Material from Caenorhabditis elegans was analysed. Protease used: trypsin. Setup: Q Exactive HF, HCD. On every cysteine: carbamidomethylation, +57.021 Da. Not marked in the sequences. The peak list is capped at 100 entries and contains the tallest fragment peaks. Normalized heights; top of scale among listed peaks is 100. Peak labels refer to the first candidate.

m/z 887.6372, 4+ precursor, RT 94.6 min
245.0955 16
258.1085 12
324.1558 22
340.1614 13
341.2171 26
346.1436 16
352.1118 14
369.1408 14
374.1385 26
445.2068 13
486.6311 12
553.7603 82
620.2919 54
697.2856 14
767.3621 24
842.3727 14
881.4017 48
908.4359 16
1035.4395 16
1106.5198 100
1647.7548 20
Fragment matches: [(1106.52, "y10+"), (553.76, "y10++"), (620.29, "y6+"), (881.40, "y8+"), (374.14, "int EPM(+15.99)"), (767.36, "y7+"), (324.16, "int PPE"), (1647.75, "b14-H3PO4+"), (245.10, "int PM(+15.99)"), (697.29, "int PPEPM(+15.99)E"), (369.14, "b3-H2O+"), (340.16, "int PQN"), (445.21, "int EPAF"), (258.11, "b2+")]
Leading candidate: EQEPAFEPEKLHET(+79.97)PPEPM(+15.99)EPQNFGESEAK [low]